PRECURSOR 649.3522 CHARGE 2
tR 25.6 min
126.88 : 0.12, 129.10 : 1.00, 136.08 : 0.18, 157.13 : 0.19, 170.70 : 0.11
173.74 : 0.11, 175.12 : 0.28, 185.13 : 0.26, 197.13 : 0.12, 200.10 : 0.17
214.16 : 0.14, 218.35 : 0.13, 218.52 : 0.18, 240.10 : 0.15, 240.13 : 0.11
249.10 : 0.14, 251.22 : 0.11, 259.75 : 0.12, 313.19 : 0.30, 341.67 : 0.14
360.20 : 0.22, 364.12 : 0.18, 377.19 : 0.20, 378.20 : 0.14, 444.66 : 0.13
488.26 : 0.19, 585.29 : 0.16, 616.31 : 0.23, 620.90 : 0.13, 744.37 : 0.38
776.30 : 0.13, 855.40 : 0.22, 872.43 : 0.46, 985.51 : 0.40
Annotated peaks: y1 +R 175.12 | y4 +GGA 360.20 | y5 +Q 488.26 | y6 +Q 616.31 | y7 +Q 744.37 | y8 +Q 872.43 | y9 +L 985.51 | b2 +LA 185.13 | b3 +Q 313.19 | y8-NH3 855.40 | a2 157.13
Peptide call: LAQLQQQQGGAR
Est. probability: 99%
Modified residues: none
Formula: C53H92N20O18
Monoisotopic mass: 1296.6898 Da
Precursor error: +0.0 ppm
Bond coverage: 8 of 11
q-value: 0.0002

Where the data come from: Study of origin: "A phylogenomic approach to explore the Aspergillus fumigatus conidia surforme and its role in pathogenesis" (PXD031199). Conditions of this sample: material: conidial surface peptides (trypsin shaving); medium: potato dextrose agar. Cleaved with trypsin. Instrument for these spectra: Q Exactive HF.